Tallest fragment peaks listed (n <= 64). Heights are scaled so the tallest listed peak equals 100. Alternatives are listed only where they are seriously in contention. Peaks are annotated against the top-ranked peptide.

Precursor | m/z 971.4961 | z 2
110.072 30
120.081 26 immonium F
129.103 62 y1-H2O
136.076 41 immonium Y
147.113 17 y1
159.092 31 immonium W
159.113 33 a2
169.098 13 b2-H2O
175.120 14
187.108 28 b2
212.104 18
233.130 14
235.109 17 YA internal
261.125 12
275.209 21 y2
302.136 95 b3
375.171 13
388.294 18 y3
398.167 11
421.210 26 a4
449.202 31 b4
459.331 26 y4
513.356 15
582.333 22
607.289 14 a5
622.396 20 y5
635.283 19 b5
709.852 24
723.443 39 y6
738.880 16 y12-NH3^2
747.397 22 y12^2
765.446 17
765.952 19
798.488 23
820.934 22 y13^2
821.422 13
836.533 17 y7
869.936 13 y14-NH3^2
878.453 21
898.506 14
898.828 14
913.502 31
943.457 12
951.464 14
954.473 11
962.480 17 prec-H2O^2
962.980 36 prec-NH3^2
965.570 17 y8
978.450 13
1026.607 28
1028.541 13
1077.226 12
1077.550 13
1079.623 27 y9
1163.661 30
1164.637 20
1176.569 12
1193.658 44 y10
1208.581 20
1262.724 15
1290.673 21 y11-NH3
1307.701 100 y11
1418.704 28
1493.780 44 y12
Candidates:
* SVDFWNNNEITYALKK, probability 99%
Molecular formula: C89H132N22O27
Theoretical neutral mass: 1940.9632 Da
From protein: Methyl coenzyme M reductase, component A2 (atwA, Q6LZK7)
Protein's organism: Methanococcus maripaludis
Neutral mass: 1940.978 Da
Probably mixed in: YPNYDFEQMPMRPALTPDGQPAVVHLDIGDRPLK, 4+, precursor 971.00. Ions: 261.125 [b2], 375.171 [b3], 513.356 [y4], 798.488 [y7], 1163.661 [y10], 1262.724 [y11]

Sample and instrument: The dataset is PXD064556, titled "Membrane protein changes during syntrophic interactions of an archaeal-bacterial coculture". Organisms in this study: Nitratidesulfovibrio vulgaris str. Hildenborough and Methanococcus maripaludis S2. Experimental condition: material: whole cells; medium: CCMA medium, anaerobic, 37 °C; time: stationary phase. The protein sample was treated with trypsin for digestion. Note that the data were acquired on Orbitrap Exploris 480 with HCD fragmentation.